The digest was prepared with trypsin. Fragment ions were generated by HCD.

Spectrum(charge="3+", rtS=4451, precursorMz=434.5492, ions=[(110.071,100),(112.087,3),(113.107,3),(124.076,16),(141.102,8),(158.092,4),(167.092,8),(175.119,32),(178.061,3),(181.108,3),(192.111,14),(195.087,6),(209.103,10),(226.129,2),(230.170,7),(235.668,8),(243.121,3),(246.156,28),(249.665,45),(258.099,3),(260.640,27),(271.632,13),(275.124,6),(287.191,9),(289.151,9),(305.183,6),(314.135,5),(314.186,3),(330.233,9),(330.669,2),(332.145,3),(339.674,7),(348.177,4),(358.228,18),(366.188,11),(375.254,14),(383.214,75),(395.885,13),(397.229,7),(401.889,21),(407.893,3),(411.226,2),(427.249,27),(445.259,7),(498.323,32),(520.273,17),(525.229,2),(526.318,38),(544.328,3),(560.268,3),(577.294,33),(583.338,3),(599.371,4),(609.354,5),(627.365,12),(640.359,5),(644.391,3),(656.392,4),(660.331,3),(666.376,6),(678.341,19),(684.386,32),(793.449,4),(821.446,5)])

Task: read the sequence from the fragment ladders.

The precursor ion at m/z 434.5492 carries charge 3+, so its neutral mass is 1300.626 Da.

y series (read from the C-terminus; start 19.018, water plus a proton):
y1 175.119: +156.101 = R
y2 246.156: +71.037 = A
y3 383.214: +137.058 = H
y4 520.273: +137.059 = H
y5 577.294: +57.021 = G
y6 678.341: +101.047 = T
Step from the last y ion to MH+: 623.29 = a gap, not read here

b series, N-terminal residue first, counted from a proton (1.007):
b1 287.191: +286.184 = G with the terminal +229.16
b2 358.228: +71.037 = A
b3 525.229: +167.001 = S(+79.97)

Joining the ladders at b 525.229 and y 678.341: 99.07 = V

Record: peptide [TMT6plex]-GAS[Phospho]VTGHHAR, matched; mass 1300.624 Da, calculated.

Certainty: 98%
Annotated peaks: 110.071 -> imm. H, 112.087 -> imm. R-NH3, 158.092 -> y1-NH3, 167.092 -> int. GH-CO, 175.119 -> y1, 181.108 -> int. HA-CO, 192.111 -> y3^2, 195.087 -> int. GH, 209.103 -> int. HA, 230.170 -> cleaved tag, 246.156 -> y2, 260.640 -> y4^2, 275.124 -> int. HH, 287.191 -> b1, 289.151 -> y5^2, 330.233 -> a2, 330.669 -> y6-H2O^2, 332.145 -> int. GHH, 339.674 -> y6^2, 358.228 -> b2, 366.188 -> y3-NH3, 383.214 -> y3, 401.889 -> parent-H3PO4^3, 411.226 -> b7-H3PO4^2, 427.249 -> b3-H3PO4, 520.273 -> y4, 525.229 -> b3, 526.318 -> b4-H3PO4, 560.268 -> y5-NH3, 577.294 -> y5, 627.365 -> b5-H3PO4, 660.331 -> y6-H2O, 678.341 -> y6, 684.386 -> b6-H3PO4, 821.446 -> b7-H3PO4